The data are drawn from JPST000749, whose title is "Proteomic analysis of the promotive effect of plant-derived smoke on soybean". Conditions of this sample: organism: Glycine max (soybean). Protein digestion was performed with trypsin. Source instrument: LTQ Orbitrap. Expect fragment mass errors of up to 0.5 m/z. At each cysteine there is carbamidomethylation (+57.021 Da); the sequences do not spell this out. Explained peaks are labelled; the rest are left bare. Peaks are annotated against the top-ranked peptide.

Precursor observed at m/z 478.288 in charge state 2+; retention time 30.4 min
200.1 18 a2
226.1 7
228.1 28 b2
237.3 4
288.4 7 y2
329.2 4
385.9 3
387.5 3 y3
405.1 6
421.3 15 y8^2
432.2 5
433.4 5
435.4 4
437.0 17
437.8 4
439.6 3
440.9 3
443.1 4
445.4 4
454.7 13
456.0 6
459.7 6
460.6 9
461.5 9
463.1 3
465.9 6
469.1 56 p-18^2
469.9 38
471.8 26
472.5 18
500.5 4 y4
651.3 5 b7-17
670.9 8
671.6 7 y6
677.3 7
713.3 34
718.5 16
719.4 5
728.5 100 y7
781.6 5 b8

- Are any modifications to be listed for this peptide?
  Negative.

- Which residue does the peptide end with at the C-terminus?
  Arginine, R.

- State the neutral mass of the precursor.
  M = (m/z − 1.00728) × 2 = 954.561 Da.

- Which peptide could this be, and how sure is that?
  * NLGGNLVIR - secure, 99%

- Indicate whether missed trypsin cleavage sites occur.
  Count: 0.

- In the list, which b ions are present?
  b2 and b8.

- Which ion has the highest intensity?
  Ion y7 is the peak at m/z 728.5: the last 7 residues (GGNLVIR), charge 1+.

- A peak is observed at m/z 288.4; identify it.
  Ion y2 is the peak at m/z 288.4: the last 2 residues (IR), charge 1+.